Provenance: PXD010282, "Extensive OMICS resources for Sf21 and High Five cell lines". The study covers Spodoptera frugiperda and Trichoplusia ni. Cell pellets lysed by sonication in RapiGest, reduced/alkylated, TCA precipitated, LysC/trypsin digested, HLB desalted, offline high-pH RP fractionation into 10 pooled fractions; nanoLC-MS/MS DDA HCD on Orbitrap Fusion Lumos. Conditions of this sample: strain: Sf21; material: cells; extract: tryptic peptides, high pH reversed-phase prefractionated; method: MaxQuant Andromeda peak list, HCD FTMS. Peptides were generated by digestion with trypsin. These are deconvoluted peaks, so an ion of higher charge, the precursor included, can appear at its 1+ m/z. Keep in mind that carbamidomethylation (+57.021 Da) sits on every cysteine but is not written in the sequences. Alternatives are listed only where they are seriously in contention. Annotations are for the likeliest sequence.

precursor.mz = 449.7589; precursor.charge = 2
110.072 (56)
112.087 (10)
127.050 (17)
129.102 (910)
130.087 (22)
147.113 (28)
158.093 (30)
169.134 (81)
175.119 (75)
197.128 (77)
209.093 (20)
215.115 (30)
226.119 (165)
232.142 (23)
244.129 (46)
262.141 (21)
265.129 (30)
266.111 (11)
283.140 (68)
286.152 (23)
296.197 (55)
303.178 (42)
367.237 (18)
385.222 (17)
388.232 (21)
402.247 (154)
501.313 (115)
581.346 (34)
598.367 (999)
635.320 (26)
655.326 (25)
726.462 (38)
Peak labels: y1 +R 175.119 | y2 +G 232.142 | y3 +A 303.178 | y4 +V 402.247 | y5 +V 501.313 | y6 +P 598.367 | y7 +K 726.462 | y1-NH3 158.093 | y2-NH3 215.115 | y3-NH3 286.152 | y4-NH3 385.222 | y6-NH3 581.346 | b3-H2O 283.140 | int(PV-CO) 169.134 | int(PV) 197.128 | int(DK) 244.129 | int(PVV) 296.197 | int(PVVA) 367.237 | immonium R-NH3 112.087
First choice: GDKPVVAGR [confident, 99%]
Share of listed intensity explained: 59%; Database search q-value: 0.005